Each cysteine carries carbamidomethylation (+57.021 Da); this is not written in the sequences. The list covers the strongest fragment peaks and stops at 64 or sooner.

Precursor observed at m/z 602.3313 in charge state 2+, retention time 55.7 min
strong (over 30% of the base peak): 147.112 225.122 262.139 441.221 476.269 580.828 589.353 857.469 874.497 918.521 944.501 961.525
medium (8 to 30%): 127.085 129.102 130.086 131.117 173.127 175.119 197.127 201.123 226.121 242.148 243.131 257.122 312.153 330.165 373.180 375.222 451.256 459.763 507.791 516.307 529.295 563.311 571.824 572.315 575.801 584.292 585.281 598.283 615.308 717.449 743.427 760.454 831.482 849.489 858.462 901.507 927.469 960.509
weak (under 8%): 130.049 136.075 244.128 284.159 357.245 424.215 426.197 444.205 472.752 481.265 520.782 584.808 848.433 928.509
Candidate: ERSELLLSEK
Probability: 80%
Other contenders: -
Annotation: {"147.112": "y1", "476.269": "y4", "589.353": "y5", "831.482": "y7", "918.521": "y8", "459.763": "y8++", "373.180": "b3", "615.308": "b5", "928.509": "b8", "129.102": "y1-H2O", "130.086": "y1-NH3", "529.295": "y9-NH3++", "598.283": "b5-NH3", "312.153": "SEL-H2O internal", "330.165": "SEL internal"}

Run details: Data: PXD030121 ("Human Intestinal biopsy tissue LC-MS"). Sample from Homo sapiens. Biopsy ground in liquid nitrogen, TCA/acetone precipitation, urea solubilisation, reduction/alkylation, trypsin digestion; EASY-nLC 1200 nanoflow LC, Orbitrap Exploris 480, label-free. Conditions of this sample: material: colon biopsy tissue; clinical group: severe ulcerative colitis; treatment: none (no infliximab history). Digest: trypsin. Fragmentation was carried out by HCD, with Orbitrap Exploris 480 as the instrument.